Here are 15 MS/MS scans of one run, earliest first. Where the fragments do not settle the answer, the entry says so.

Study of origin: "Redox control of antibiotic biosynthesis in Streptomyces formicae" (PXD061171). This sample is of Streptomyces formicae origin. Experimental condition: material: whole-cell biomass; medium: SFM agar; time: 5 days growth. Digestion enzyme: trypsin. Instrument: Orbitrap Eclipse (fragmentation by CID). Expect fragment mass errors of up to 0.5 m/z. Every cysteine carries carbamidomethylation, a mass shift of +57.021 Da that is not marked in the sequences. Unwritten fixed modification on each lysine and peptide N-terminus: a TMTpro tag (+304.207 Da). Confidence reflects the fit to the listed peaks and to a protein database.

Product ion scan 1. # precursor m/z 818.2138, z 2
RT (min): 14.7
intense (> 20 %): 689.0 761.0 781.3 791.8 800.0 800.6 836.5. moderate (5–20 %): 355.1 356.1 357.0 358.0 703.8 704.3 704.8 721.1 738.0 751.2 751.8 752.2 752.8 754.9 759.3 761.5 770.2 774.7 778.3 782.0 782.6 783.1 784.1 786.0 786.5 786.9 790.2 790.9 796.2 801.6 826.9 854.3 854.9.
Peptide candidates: unidentified

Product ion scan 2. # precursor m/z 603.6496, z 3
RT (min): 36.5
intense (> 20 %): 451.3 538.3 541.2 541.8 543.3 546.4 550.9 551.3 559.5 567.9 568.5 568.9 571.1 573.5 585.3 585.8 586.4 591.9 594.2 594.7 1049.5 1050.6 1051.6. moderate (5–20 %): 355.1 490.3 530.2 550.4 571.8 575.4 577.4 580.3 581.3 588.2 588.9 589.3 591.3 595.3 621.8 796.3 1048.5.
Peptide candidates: no peptide assigned

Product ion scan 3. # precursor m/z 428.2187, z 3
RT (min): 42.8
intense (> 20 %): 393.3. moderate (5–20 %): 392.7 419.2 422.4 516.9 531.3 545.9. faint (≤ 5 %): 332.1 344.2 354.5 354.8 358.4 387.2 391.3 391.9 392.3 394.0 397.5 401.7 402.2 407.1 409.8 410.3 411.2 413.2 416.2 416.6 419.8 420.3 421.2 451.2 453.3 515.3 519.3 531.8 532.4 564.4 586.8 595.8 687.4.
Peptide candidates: unidentified

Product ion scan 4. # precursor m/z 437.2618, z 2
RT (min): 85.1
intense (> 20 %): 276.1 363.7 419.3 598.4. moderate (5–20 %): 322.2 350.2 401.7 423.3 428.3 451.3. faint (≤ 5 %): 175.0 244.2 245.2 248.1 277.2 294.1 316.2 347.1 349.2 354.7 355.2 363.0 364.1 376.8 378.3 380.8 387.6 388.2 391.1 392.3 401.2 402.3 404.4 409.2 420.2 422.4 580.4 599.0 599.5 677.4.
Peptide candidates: no peptide assigned

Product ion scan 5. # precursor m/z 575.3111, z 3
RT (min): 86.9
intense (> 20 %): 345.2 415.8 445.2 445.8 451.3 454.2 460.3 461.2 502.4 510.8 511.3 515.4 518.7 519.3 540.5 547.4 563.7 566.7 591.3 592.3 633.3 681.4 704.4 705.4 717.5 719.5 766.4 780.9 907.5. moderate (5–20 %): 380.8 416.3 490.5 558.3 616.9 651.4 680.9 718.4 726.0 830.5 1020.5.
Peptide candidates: {"GVDTTELIMDGLR": 0.95}
Matched peaks:
345.2 y3
460.3 y4
591.3 y5
704.4 y6
907.5 b6
454.2 b6++
1020.5 b7
510.8 b7++
633.3 b9++
515.4 y9-H2O++
445.2 b6-H2O++
558.3 b3-H2O or b8-H2O++
592.3 y5 iso1
705.4 y6 iso1

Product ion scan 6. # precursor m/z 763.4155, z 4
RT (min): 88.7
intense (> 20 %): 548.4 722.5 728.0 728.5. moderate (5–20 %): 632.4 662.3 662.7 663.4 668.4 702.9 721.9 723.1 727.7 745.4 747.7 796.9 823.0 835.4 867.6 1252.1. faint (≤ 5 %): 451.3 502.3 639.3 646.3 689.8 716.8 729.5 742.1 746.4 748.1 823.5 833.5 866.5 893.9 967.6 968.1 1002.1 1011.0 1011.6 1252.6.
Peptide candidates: {"ESM[Oxidation]IGLRPDLVLSTTSYGFDPK": 0.90}
Matched peaks:
451.3 y1
548.4 y2
663.4 y3
867.6 y5
668.4 b3
823.0 b12++
967.6 b15++
1011.0 b16++
1252.1 b20++
1002.1 b16-H2O++

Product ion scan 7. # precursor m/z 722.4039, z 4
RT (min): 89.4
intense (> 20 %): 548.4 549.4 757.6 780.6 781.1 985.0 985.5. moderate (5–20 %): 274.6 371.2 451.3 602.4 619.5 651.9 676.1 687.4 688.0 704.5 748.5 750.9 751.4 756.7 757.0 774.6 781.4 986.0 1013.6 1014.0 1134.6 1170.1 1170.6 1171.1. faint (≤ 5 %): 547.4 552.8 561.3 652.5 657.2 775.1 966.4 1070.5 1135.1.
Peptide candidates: {"AASDGWLVVVAGGTSHGVGLEAPK": 0.90}
Matched peaks:
451.3 y1
548.4 y2
274.6 y2++
619.5 y3
748.5 y4
757.6 y13++
651.9 b10++
687.4 b11++
985.5 b18++
1013.6 b19++
1134.6 b21++
1170.6 b22++
549.4 y2 iso1

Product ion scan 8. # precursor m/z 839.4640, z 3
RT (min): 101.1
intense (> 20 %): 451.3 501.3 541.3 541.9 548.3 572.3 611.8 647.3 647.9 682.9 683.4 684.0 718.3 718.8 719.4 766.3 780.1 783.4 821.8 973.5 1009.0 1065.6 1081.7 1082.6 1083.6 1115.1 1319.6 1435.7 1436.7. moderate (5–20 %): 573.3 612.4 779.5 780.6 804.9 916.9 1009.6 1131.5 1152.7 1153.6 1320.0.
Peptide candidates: {"AARHARLAAATASSQTPQFTR": 0.35}
Matched peaks:
612.4 y11++
683.4 y13++
1436.7 y14
718.8 y14++
611.8 b9++
647.3 b10++
783.4 a5

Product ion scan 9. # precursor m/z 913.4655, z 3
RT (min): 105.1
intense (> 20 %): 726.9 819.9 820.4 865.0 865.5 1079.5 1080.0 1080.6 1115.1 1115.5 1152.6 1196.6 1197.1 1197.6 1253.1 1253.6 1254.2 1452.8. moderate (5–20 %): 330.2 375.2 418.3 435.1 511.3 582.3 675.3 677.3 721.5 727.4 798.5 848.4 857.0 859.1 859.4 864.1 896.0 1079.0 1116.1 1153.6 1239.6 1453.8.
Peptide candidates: unknown

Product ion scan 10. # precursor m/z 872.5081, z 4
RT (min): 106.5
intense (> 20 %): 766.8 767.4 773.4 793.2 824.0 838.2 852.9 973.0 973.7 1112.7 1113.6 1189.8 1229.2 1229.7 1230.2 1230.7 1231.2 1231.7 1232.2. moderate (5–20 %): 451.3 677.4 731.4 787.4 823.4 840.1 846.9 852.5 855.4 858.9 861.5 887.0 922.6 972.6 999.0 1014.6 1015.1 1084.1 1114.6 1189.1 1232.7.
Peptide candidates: {"DVGTINSLNLEAIANLKPDLILGSELR": 0.50}
Matched peaks:
787.4 y7
1112.7 y10
887.0 y13++
1014.6 y16++
677.4 b4
823.4 b13++
858.9 b14++

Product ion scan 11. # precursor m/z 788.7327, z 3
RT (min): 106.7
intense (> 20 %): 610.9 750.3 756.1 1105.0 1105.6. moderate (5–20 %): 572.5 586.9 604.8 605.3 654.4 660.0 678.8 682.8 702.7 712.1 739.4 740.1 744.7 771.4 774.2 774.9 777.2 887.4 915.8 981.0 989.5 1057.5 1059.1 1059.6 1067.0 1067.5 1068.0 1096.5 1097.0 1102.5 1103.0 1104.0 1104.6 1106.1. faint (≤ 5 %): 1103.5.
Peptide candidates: none found

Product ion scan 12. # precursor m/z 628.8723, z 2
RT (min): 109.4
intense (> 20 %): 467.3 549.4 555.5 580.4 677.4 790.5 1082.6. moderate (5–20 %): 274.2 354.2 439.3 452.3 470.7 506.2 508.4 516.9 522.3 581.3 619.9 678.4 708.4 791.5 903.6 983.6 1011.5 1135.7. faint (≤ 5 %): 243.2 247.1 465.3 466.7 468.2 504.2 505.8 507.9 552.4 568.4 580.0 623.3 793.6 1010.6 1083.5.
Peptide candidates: unidentified

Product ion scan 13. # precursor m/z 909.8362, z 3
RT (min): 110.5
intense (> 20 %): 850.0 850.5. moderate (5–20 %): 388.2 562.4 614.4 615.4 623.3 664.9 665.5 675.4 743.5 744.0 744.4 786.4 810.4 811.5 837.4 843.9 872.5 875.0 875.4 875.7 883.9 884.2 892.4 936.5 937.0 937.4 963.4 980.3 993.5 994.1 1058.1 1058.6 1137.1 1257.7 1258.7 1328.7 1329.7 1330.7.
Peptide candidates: no confident match

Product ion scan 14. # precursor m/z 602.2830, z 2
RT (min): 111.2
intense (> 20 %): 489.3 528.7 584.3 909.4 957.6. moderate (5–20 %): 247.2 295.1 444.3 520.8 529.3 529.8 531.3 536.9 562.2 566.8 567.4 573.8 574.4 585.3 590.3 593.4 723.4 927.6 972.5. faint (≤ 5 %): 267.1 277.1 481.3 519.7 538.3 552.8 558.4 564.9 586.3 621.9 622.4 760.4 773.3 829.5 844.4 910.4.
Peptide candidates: no confident match

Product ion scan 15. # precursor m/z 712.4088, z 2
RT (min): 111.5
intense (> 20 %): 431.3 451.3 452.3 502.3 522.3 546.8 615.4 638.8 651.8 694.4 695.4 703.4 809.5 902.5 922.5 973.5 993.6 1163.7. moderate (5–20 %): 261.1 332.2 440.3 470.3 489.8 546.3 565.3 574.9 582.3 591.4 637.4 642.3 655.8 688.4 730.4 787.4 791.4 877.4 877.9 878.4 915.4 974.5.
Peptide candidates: {"LRRGDAFER": 0.35}
Matched peaks:
451.3 y3
522.3 y4
637.4 y5
694.4 y6
730.4 b3
787.4 b4
902.5 b5
973.5 b6
546.3 a2
703.4 parent-H2O++
452.3 y3 iso1
695.4 y6 iso1
974.5 b6 iso1